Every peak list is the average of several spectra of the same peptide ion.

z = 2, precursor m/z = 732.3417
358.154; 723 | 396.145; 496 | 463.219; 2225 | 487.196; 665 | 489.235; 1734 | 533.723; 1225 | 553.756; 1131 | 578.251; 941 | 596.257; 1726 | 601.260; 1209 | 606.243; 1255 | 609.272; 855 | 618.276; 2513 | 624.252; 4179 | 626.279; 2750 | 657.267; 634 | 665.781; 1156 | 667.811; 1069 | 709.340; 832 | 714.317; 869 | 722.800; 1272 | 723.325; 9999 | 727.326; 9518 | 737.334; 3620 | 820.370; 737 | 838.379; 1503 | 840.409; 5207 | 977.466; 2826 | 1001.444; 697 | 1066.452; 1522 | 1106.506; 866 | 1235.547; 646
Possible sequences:
- EVEEHITYGSSGR (99%)
PTMs: none
Molecular formula: C61H94N18O24
Calculated monoisotopic mass: 1462.6688 Da
Explained intensity: 85%
Bonds covered: 8 of 12
Fragment matches:
| m/z | ion |
|---|---|
| 723.325 | parent-H2O²⁺ |
| 727.326 | y7 |
| 840.409 | y8 |
| 624.252 | b5 |
| 737.334 | b6 |
| 977.466 | y9 |
| 626.279 | y6 |
| 618.276 | y11²⁺ |
| 463.219 | y5 |
| 489.235 | y9²⁺ |
| 596.257 | a5 |
| 838.379 | b7 |
| 606.243 | b5-H2O |
| 553.756 | y10²⁺ |
| 667.811 | y12²⁺ |
| 1106.506 | y10 |
| 709.340 | a6 |
| 820.370 | b7-H2O |
| 358.154 | b3 |
| 1001.444 | b8 |
| 487.196 | b4 |
| 1235.547 | y11 |
| 396.145 | int EEH |

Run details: The analysed material came from Zea mays. Fragmentation used: CID.